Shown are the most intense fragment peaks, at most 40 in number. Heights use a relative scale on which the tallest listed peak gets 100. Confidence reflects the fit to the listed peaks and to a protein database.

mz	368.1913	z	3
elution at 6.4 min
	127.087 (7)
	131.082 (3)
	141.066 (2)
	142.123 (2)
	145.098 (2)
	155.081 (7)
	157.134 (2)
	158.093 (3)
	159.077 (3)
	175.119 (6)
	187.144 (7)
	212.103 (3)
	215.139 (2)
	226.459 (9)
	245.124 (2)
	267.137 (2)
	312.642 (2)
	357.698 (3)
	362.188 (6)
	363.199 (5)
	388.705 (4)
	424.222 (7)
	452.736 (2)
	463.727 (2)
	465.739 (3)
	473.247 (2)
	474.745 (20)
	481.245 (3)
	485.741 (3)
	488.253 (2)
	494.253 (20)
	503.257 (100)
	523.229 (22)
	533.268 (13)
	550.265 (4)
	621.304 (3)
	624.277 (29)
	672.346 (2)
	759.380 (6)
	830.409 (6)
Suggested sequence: PGTASRPSSSR
Confidence in the match: high
Modified residues: none; Mass error: -0.6 ppm; Intensity explained: 67%; Backbone bonds with an ion: 6 of 10; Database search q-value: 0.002; Source protein: Vimentin (VIM, P08670); Protein's organism: Homo sapiens; Neutral mass: 1101.552 Da; Peptide ends: one end was not made by the enzyme; Order not fixed by the main ion series: S5-R6, P7-S10
Ion assignments: 503.257 -> y10^2 | 494.253 -> y10-18^2 | 474.745 -> y9^2 | 533.268 -> y5 | 155.081 -> b2 | 424.222 -> y8^2 | 127.087 -> a2 | 175.119 -> y1 | 759.380 -> y7-17 | 362.188 -> precursor-18^3 | 830.409 -> y8-17 | 388.705 -> y7^2 | 465.739 -> y9-18^2 | 159.077 -> internal-GT | 158.093 -> y1-17 | 131.082 -> internal-GT-28 | 672.346 -> y6-17 | 267.137 -> y5^2 | 245.124 -> y2-17 | 141.066 -> internal-GT-18

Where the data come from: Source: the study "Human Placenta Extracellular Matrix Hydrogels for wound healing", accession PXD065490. Sample origin: Homo sapiens. The sample: material: decellularized placental extracellular matrix. The sample was digested using trypsin. Data acquired on Orbitrap Exploris 480.